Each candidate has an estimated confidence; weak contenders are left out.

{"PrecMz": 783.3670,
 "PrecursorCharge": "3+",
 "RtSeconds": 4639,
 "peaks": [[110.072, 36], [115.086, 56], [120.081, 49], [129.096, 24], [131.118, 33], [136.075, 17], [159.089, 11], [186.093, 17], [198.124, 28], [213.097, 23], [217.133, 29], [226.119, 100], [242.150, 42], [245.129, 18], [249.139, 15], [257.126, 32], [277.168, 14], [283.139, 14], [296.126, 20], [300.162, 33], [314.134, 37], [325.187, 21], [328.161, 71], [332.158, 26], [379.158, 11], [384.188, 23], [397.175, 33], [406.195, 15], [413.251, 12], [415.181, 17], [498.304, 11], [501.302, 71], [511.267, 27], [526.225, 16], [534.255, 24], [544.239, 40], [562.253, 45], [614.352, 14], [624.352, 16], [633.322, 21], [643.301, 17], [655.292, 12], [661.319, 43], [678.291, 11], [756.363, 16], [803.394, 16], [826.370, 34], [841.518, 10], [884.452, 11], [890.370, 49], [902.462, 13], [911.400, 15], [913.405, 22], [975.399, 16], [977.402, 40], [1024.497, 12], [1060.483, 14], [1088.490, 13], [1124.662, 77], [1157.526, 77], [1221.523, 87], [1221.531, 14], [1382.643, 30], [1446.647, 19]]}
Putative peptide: IQPDTTFVPQPFSPDM[Oxidation]FHLD
Confidence in the match: strong
Modified residues: oxidation on M16
Chemical formula: C108H154N24O33S
Calculated monoisotopic mass: 2347.0831 Da
Error: -1.7 ppm
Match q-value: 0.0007
Neutral mass: 2347.079 Da
Cleavage: one end was not made by the enzyme
Order not shown by the fragments: I1-Q2, P3-F7, P9-Q10, P11-F12, P14-D15, M16-F17, H18-D20
Fragment ions: 110.072 [imm H] | 120.081 [imm F] | 242.150 [b2] | 257.126 [y4-H2O^2] | 296.126 [int PDT-H2O] | 314.134 [int PDT] | 325.187 [int VPQ] | 332.158 [int PFS] | 384.188 [y3] | 415.181 [int PDTT] | 544.239 [int PFSPD] | 562.253 [int PDTTF] | 661.319 [int PDTTFV] | 678.291 [y5] | 803.394 [b7] | 826.370 [y7-CH4SO] | 884.452 [b8-H2O] | 890.370 [y7] | 902.462 [b8] | 913.405 [y8-CH4SO] | 977.402 [y8] | 1157.526 [y10-CH4SO] | 1221.523 [y10] | 1382.643 [y12-CH4SO] | 1446.647 [y12]

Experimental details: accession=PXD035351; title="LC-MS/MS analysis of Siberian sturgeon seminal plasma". Species sampled: Acipenser baerii. Seminal plasma by double centrifugation, 3 kDa concentration; TCEP reduction, MMTS alkylation, trypsin digestion, HLB desalting; Evosep One with C18 column, Orbitrap Exploris 480 DDA HCD, four MS1 ranges (350-600, 600-800, 800-1400, 350-1400 m/z). Conditions of this sample: material: seminal plasma; treatment: LH-RH injection. The proteins had been digested by trypsin. The mass spectrometer used for acquisition was Orbitrap Exploris 480.